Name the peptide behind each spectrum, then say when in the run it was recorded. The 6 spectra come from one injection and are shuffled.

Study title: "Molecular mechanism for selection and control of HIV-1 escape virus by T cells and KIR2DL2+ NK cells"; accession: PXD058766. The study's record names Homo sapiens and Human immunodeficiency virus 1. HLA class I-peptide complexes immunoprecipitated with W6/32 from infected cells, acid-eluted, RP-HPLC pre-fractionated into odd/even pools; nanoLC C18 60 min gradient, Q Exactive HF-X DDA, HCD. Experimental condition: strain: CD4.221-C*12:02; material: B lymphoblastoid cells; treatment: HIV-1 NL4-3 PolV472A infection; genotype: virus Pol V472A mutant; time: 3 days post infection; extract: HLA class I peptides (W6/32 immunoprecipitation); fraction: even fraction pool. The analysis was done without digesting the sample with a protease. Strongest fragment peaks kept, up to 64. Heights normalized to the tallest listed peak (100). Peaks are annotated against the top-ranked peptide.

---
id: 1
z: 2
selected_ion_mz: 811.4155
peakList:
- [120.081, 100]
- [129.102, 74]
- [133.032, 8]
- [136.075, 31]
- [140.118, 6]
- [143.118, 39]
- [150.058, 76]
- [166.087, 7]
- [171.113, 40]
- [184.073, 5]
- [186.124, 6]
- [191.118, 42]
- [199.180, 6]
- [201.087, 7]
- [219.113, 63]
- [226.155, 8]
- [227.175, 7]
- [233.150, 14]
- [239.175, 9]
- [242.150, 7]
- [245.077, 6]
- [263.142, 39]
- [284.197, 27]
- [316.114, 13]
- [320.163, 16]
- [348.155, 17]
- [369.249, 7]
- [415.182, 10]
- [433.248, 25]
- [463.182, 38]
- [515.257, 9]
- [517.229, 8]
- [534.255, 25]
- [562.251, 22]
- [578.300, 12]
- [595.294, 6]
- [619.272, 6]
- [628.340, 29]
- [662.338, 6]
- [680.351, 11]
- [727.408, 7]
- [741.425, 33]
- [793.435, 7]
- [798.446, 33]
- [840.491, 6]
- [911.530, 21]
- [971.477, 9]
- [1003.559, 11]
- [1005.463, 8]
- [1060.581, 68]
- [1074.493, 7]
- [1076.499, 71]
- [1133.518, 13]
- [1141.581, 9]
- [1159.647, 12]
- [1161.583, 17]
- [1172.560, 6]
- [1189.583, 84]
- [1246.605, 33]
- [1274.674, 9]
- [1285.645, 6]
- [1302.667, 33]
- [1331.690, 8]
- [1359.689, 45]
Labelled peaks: 120.081 = imm(F), 143.118 = int(IG-CO), 150.058 = y1, 171.113 = int(IG), 186.124 = int(KG), 191.118 = a2, 199.180 = int(II-CO), 201.087 = int(AE), 219.113 = b2, 227.175 = int(II), 242.150 = int(GAI), 245.077 = int(ED), 263.142 = y2, 284.197 = int(IIG), 316.114 = int(AED), 320.163 = y3, 348.155 = b3, 415.182 = int(AEDV), 433.248 = y4, 463.182 = b4, 534.255 = a5, 562.251 = b5, 595.294 = b12(2+), 619.272 = b6, 680.351 = b14(2+), 1003.559 = y10, 1005.463 = b10, 1060.581 = y11, 1076.499 = b11, 1159.647 = y12, 1161.583 = a12, 1172.560 = b12-NH3, 1189.583 = b12, 1274.674 = y13, 1285.645 = b13-NH3, 1302.667 = b13, 1331.690 = a14, 1359.689 = b14
Interpretation: FAEDVGSNKGAIIGLM
How sure: secure, 99%
tR = 66.7 min

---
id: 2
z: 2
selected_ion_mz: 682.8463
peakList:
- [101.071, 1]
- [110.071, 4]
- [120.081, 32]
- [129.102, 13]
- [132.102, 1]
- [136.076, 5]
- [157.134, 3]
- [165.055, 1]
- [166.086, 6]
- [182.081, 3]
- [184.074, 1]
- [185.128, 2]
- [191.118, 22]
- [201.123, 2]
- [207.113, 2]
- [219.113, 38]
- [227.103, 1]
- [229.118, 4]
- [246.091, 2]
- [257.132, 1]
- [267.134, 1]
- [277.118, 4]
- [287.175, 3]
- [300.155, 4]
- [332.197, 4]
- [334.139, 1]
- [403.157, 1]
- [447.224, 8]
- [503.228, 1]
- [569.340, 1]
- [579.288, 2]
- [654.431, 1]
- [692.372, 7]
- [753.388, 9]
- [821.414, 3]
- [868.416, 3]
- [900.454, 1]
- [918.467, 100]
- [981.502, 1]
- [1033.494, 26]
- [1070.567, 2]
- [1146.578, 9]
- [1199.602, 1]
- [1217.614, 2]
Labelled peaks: 120.081 = imm(F), 157.134 = int(AI-CO), 166.086 = y1, 185.128 = int(AI), 191.118 = a2, 201.123 = int(ID-CO), 219.113 = b2, 227.103 = int(PE), 229.118 = int(ID), 277.118 = y2-H2O, 300.155 = int(AID), 332.197 = b3, 447.224 = b4, 579.288 = y5, 692.372 = y6, 821.414 = y7, 900.454 = y8-H2O, 918.467 = y8, 1033.494 = y9, 1070.567 = b10, 1146.578 = y10, 1199.602 = b11, 1217.614 = y11
Interpretation: FAIDPELRGAEF
How sure: secure, 99%
tR = 67.7 min

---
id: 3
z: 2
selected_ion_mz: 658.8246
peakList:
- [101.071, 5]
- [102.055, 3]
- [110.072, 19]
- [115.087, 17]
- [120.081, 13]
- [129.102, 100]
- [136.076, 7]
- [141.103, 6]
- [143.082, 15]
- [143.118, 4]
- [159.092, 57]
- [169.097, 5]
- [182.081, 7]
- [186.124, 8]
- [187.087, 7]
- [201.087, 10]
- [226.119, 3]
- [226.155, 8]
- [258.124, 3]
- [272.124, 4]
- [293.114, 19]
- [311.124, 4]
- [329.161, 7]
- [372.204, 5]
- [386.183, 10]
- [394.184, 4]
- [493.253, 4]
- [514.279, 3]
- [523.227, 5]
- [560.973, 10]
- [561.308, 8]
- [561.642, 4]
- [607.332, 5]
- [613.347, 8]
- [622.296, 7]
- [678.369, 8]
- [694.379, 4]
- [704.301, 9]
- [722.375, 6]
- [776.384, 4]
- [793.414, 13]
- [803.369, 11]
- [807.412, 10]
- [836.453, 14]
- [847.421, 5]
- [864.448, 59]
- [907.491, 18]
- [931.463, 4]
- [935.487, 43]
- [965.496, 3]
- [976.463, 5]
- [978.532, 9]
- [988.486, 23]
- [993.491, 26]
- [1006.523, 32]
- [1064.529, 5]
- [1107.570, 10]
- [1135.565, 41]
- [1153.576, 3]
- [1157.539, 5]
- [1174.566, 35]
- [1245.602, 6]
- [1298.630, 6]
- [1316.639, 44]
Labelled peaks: 102.055 = imm(E), 110.072 = imm(H), 115.087 = a2, 136.076 = imm(Y), 143.082 = b2, 159.092 = imm(W), 182.081 = y1, 186.124 = int(GK), 201.087 = int(AE), 258.124 = int(AW), 272.124 = int(AAE), 293.114 = y2-H2O, 311.124 = y2, 329.161 = b3, 372.204 = int(WGK), 386.183 = b4, 514.279 = b5, 613.347 = b6, 704.301 = y7, 803.369 = y8, 836.453 = a9, 847.421 = b9-NH3, 864.448 = b9, 907.491 = a10, 931.463 = y9, 935.487 = b10, 978.532 = a11, 988.486 = y10, 1006.523 = b11, 1107.570 = a12, 1135.565 = b12, 1157.539 = y11-NH3, 1174.566 = y11, 1245.602 = y12, 1316.639 = prec
Interpretation: AAWGKVGGHAAEY
How sure: secure, 99%
tR = 38.3 min

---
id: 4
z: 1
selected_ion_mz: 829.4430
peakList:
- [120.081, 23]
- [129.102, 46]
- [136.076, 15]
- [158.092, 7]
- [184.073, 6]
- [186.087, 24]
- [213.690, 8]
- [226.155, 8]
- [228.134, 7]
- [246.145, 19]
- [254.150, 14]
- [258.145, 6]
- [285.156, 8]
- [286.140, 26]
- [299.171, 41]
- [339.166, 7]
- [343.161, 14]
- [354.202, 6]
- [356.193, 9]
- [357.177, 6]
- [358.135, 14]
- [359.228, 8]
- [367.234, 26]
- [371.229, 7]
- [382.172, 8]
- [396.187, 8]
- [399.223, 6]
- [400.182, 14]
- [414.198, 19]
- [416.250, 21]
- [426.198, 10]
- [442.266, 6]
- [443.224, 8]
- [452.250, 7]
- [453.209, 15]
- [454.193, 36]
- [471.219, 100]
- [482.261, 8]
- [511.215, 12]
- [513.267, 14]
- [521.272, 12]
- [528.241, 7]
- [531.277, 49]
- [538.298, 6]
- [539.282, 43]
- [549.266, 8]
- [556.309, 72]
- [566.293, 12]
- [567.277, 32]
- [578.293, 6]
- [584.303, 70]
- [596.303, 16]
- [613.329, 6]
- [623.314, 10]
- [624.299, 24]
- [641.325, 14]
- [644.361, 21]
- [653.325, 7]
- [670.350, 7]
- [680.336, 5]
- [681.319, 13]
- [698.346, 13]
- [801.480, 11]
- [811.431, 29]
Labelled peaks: 158.092 = a2, 186.087 = b2, 228.134 = y3-H2O, 246.145 = y3, 285.156 = int(GIGG), 286.140 = int(IDG), 299.171 = b3, 343.161 = int(DGIG), 357.177 = int(AIDG), 359.228 = y4, 396.187 = b4-H2O, 399.223 = int(IDGI), 414.198 = b4, 416.250 = y5, 443.224 = a5, 453.209 = b5-H2O, 454.193 = b5-NH3, 471.219 = b5, 513.267 = y6-H2O, 531.277 = y6, 556.309 = a6, 566.293 = b6-H2O, 567.277 = b6-NH3, 584.303 = b6, 613.329 = a7, 623.314 = b7-H2O, 624.299 = b7-NH3, 641.325 = b7, 644.361 = y7, 670.350 = a8, 680.336 = b8-H2O, 681.319 = b8-NH3, 698.346 = b8, 811.431 = prec-H2O
Interpretation: NAIDGIGGL
How sure: secure, 99%
tR = 66.1 min

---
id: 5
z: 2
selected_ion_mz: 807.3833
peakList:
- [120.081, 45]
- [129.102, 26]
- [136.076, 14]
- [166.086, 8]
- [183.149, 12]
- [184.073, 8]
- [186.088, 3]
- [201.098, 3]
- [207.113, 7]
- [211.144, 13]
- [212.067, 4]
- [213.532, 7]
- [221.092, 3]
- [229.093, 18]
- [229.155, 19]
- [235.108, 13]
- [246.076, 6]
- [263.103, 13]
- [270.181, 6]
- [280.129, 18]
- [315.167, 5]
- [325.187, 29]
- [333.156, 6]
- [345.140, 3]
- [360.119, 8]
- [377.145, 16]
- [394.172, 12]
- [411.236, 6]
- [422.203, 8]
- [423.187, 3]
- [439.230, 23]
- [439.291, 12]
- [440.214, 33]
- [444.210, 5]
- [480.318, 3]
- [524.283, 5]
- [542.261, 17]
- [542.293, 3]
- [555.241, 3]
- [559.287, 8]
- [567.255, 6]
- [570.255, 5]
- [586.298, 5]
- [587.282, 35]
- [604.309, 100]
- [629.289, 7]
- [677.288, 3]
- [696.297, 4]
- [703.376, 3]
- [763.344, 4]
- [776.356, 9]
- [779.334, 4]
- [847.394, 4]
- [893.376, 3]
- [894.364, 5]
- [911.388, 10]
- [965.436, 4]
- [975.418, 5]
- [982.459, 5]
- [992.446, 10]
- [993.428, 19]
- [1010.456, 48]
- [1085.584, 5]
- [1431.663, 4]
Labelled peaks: 120.081 = imm(F), 136.076 = imm(Y), 166.086 = y1, 183.149 = int(PL-CO), 186.088 = int(GQ), 201.098 = int(NN-CO), 207.113 = a2, 211.144 = int(PL), 229.093 = int(NN), 235.108 = b2, 263.103 = y2-NH3, 280.129 = y2, 315.167 = int(TNV), 325.187 = int(PLN), 333.156 = int(FGQ), 345.140 = int(ETN), 377.145 = y3-NH3, 394.172 = y3, 439.230 = int(PLNN), 444.210 = int(ETNV), 567.255 = b5, 587.282 = y5-NH3, 604.309 = y5, 696.297 = b6, 703.376 = y6, 779.334 = b7-H2O, 893.376 = b8-H2O, 894.364 = b8-NH3, 911.388 = b8, 982.459 = a9, 992.446 = b9-H2O, 993.428 = b9-NH3, 1010.456 = b9, 1431.663 = b13-NH3
Interpretation: YAFGQETNVPLNNF
How sure: secure, 99%
tR = 74.6 min

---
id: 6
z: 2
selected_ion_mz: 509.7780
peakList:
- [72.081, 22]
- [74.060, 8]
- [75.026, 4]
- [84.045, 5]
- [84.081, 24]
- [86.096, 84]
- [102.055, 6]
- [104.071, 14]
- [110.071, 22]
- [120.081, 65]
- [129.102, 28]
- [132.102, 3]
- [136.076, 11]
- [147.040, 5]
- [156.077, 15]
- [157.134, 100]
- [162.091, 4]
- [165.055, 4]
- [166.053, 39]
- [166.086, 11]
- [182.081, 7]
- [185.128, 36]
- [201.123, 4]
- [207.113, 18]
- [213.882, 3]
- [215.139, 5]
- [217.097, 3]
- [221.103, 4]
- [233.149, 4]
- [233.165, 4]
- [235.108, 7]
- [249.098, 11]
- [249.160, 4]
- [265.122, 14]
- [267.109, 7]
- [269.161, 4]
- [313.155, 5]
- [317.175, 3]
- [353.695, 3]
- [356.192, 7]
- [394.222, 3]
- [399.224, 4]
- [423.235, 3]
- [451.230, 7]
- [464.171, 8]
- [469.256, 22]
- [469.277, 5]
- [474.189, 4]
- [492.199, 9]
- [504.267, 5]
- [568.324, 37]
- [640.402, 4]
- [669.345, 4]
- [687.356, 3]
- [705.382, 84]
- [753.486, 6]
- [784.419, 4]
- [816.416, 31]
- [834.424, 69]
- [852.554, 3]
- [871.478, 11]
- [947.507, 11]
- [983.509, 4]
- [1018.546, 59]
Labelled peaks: 72.081 = imm(V), 84.045 = imm(E-H2O), 86.096 = imm(L/I), 102.055 = imm(E), 110.071 = imm(H), 120.081 = imm(F), 157.134 = a2, 166.086 = y1, 185.128 = b2, 249.098 = int(EH-H2O), 267.109 = int(EH), 313.155 = y2, 423.235 = a4, 451.230 = b4, 469.256 = y3, 568.324 = y4, 705.382 = y5, 816.416 = y6-H2O, 834.424 = y6, 947.507 = y7, 1018.546 = prec
Interpretation: AIEHVRFF
How sure: secure, 99%
tR = 58.6 min